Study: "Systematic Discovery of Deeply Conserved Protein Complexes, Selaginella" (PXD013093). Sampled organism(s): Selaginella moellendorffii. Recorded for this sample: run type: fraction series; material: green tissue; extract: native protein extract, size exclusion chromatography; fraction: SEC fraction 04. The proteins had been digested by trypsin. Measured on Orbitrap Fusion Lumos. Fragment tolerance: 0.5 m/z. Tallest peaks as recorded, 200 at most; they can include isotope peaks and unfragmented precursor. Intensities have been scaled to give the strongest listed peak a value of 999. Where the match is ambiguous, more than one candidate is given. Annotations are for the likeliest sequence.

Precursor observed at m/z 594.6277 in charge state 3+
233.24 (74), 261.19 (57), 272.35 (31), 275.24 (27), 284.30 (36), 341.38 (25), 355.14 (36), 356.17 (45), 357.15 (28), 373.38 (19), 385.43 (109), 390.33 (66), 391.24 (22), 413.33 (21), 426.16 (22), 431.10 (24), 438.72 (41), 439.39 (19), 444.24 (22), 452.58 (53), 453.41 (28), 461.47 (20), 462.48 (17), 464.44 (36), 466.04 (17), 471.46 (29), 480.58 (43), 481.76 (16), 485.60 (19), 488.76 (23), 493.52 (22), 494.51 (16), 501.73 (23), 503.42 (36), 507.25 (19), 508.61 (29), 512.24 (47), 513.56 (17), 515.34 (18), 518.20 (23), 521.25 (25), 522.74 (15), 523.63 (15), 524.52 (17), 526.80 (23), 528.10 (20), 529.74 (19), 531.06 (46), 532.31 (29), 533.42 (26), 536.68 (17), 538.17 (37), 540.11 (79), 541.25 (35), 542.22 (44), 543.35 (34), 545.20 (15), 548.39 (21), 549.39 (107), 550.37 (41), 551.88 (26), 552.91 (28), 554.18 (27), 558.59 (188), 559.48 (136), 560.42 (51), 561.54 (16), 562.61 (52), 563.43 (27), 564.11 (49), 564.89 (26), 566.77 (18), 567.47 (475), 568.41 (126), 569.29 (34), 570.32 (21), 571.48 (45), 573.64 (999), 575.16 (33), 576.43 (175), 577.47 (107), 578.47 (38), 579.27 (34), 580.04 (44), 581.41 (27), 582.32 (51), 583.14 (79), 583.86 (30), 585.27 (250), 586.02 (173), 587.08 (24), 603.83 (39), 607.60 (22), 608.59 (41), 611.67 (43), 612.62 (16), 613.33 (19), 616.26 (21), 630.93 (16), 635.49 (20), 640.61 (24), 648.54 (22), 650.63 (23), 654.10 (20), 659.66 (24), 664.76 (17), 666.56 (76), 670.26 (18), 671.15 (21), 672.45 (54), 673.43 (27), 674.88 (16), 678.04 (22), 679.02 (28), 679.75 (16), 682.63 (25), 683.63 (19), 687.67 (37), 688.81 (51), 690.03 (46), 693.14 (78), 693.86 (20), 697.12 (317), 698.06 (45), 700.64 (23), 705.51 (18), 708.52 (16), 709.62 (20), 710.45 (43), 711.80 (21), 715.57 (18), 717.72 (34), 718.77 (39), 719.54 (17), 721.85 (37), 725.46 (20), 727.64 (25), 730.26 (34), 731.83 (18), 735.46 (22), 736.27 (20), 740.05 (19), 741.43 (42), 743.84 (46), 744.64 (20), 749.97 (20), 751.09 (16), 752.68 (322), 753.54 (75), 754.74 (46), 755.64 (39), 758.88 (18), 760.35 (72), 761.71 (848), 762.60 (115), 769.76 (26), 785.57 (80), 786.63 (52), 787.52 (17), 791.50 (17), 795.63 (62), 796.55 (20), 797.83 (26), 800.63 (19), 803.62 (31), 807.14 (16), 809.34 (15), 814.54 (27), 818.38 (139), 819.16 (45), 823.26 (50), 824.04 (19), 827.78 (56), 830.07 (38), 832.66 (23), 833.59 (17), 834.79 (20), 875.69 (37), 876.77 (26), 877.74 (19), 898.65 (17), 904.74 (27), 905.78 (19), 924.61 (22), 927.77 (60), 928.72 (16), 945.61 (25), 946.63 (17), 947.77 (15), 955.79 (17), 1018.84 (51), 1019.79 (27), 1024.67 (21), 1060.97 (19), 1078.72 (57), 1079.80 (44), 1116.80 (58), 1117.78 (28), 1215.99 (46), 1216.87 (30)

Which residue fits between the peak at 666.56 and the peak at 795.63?
The gap comes to 129.07. The residue that fits is glutamate (E), residue mass 129.04.

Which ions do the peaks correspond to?
341.38 y3 | 567.47 y5 | 666.56 y6 | 795.63 y7 | 1078.72 y9 | 697.12 y11++ | 761.71 y12++ | 261.19 b2 | 390.33 b3 | 576.43 b4 | 549.39 y5-H2O | 752.68 y12-H2O++ | 558.59 b8++ or b4-H2O | 818.38 y13++ or b13++ | 391.24 b3 isotope | 550.37 y5-H2O isotope | 568.41 y5 isotope | 796.55 y7 isotope | 1079.80 y9 isotope

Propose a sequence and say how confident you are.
{"M(+15.99)IEWKPWEVPEGHK": "99%"}

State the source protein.
Uncharacterized protein (SELMODRAFT_93128, D8RH13), residues 104 to 117; it is shared, with other genes numbering 1.

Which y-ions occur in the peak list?
y3, y5, y6, y7, y9, y11 and y12.

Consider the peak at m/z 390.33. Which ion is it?
The signal at m/z 390.33 corresponds to b3, namely the first 3 residues (MIE), charge 1+.

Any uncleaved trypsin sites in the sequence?
None.